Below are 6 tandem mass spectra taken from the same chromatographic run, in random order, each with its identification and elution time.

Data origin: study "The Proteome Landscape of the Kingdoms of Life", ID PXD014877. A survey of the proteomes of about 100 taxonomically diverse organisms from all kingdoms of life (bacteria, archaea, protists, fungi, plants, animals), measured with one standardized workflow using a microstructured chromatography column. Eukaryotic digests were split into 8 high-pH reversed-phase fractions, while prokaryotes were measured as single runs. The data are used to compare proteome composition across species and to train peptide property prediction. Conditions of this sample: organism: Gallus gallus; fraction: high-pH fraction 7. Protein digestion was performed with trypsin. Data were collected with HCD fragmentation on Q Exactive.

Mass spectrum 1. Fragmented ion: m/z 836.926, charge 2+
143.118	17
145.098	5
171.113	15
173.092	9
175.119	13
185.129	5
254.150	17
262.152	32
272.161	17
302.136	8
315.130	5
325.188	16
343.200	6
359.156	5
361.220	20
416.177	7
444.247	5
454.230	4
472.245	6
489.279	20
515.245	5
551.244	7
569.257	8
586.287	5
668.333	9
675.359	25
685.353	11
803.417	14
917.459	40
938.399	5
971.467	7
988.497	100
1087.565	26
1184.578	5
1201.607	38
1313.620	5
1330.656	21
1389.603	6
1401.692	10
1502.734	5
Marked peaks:
- a2, 143.118
- internal TA-CO, 145.098
- b2, 171.113
- internal TA, 173.092
- y1, 175.119
- b3-H2O, 254.150
- y2, 262.152
- b3, 272.161
- internal TAE, 302.136
- internal AEN, 315.130
- b4-H2O, 325.188
- b4, 343.200
- y3, 361.220
- internal TAEN, 416.177
- a5, 444.247
- b5-H2O, 454.230
- b5, 472.245
- y4, 489.279
- b6-NH3, 569.257
- b6, 586.287
- b7-NH3, 668.333
- y5, 675.359
- b7, 685.353
- y6, 803.417
- y7, 917.459
- y8-NH3, 971.467
- y8, 988.497
- y9, 1087.565
- b11, 1184.578
- y10, 1201.607
- y11-NH3, 1313.620
- y11, 1330.656
- y12, 1401.692
- y13, 1502.734
Best candidate: GITAENVANQWQVSR, probability 99%
RT (min): 106.3

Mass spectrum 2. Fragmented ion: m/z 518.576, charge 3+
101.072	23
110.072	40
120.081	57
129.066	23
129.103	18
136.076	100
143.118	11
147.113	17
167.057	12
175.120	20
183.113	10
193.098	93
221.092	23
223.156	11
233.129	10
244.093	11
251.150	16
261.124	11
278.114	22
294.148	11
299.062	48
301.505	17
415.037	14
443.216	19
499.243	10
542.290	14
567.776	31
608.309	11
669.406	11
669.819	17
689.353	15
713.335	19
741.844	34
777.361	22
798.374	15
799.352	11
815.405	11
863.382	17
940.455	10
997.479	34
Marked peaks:
- a2, 101.072
- imm. H, 110.072
- imm. F, 120.081
- b2, 129.066
- y1, 175.120
- y3, 443.216
- y9^2, 499.243
- y4, 542.290
- y10^2, 567.776
- y12^2, 669.819
- y5, 689.353
- y13^2, 713.335
- y14^2, 741.844
- prec^2, 777.361
- y8, 940.455
- y9, 997.479
Best candidate: AGSGFHGGGHFVHMR, probability 99%
RT (min): 70.8

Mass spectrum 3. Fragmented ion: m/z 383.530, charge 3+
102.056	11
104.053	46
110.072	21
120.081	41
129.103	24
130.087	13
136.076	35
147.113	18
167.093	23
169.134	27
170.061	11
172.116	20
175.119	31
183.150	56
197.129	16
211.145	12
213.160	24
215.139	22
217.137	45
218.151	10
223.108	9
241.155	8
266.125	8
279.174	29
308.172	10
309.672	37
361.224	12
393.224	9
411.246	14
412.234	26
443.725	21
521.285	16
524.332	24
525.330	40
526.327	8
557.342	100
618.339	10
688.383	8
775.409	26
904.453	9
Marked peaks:
- imm. E, 102.056
- imm. M, 104.053
- imm. H, 110.072
- y1-H2O, 129.103
- y1-NH3, 130.087
- imm. Y, 136.076
- y1, 147.113
- a2, 217.137
- y2, 218.151
- y3, 412.234
- y7-H2O^2, 443.725
- y5, 688.383
- y6, 775.409
- y7, 904.453
Best candidate: MLESYLH(+57.02)AK, probability 90%
RT (min): 72.9

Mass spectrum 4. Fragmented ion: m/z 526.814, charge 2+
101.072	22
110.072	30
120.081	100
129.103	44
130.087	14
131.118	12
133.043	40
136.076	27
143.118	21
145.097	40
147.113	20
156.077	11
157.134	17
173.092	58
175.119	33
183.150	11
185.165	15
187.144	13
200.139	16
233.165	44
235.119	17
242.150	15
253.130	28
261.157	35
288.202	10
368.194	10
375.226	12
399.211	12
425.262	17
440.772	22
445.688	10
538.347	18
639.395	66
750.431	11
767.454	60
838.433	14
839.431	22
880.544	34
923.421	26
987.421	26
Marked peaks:
- imm. Q, 101.072
- imm. H, 110.072
- a2, 145.097
- b2, 173.092
- y1, 175.119
- y2, 288.202
- y6-H2O^2, 375.226
- y3, 425.262
- y7^2, 440.772
- y4, 538.347
- y5, 639.395
- y6-NH3, 750.431
- y6, 767.454
- y7, 880.544
Best candidate: TALQTLHLR, probability 99%
RT (min): 80.9

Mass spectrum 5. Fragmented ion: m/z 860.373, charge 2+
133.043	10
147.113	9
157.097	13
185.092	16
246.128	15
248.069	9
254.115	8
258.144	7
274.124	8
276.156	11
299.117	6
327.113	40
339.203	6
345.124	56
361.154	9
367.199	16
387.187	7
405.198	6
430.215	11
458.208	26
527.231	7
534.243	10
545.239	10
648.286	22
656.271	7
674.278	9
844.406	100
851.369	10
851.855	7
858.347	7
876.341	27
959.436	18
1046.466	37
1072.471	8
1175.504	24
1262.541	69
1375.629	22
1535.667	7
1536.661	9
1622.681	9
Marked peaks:
- imm. C(cam), 133.043
- y1, 147.113
- a2, 157.097
- b2, 185.092
- internal C(+57.02)L-CO, 246.128
- internal SC(+57.02), 248.069
- y2-H2O, 258.144
- internal C(+57.02)L, 274.124
- y2, 276.156
- b3-H2O, 327.113
- b3, 345.124
- internal SC(+57.02)L, 361.154
- y3-H2O, 387.187
- y3, 405.198
- a4, 430.215
- b4, 458.208
- b5-H2O, 527.231
- y4, 534.243
- b5, 545.239
- y5, 648.286
- b6-H2O, 656.271
- b6, 674.278
- y7, 844.406
- prec-H2O^2, 851.369
- prec-NH3^2, 851.855
- b8, 876.341
- y8, 959.436
- y9, 1046.466
- b10, 1072.471
- y10, 1175.504
- y11, 1262.541
- y12, 1375.629
- y13, 1535.667
- y13 iso1, 1536.661
- y14, 1622.681
Best candidate: PSC(+57.02)LSESDPVNEEEK, probability 99%
RT (min): 61.3

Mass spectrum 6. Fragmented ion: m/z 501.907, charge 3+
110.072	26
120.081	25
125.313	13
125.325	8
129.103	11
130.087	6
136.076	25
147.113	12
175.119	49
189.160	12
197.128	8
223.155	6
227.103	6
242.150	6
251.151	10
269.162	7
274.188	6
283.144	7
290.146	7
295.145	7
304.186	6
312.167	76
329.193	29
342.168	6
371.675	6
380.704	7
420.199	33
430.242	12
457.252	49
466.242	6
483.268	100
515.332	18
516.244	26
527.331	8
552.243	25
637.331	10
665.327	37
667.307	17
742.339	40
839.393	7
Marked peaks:
- imm. H, 110.072
- y1, 175.119
- a2, 223.155
- b2, 251.151
- y2, 290.146
- y6^2, 371.675
- y7^2, 420.199
- y4, 516.244
- b5, 552.243
- a6, 637.331
- b6, 665.327
- y6, 742.339
- y7, 839.393
Best candidate: HLN(+0.98)GELPPEPEDR, probability 95%
RT (min): 68.1